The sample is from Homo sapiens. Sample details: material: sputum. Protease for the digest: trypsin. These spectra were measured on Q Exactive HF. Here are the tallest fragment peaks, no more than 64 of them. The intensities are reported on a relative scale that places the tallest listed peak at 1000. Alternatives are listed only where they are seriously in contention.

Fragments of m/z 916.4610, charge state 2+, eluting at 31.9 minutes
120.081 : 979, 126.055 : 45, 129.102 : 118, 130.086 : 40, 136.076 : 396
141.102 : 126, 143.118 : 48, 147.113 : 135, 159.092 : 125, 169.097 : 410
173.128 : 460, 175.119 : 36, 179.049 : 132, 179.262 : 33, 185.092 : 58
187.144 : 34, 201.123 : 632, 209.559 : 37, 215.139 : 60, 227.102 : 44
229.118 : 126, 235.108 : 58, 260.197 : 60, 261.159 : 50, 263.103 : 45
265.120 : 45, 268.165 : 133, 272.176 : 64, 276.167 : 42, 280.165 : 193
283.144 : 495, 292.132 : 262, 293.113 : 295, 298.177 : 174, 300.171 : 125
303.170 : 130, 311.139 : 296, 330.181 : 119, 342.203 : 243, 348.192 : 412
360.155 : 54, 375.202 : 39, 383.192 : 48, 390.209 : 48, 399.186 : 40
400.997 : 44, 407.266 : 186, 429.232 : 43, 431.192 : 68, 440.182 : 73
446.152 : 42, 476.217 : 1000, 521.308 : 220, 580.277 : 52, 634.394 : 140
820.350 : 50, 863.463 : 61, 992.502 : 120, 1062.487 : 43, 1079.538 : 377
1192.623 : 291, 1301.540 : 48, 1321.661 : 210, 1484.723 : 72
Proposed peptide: SLFYELSENDLNFIK (firm)
Theoretical neutral mass: 1830.9040 Da
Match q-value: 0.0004
Protein: Elongation factor 2 (EEF2, P13639)
Organism: Homo sapiens
Precursor neutral mass: 1830.907 Da
Peptide ends: one end was not made by the enzyme
Order taken from the database: S1-L2, N9-D10
Identified fragments: 147.113: y(1), 260.197: y(2), 407.266: y(3), 521.308: y(4), 634.394: y(5), 863.463: y(7), 992.502: y(8), 1079.538: y(9), 1192.623: y(10), 1321.661: y(11), 1484.723: y(12), 201.123: b(2), 348.192: b(3), 129.102: y(1)-18, 130.086: y(1)-17, 330.181: b(3)-18, 173.128: a(2), 229.118: int DL, 261.159: int LF, 265.120: int YE-28, 283.144: int FY-28, 293.113: int YE, 311.139: int FY, 375.202: int LNF, 440.182: int FYE, 446.152: int SEND, 120.081: immonium F, 136.076: immonium Y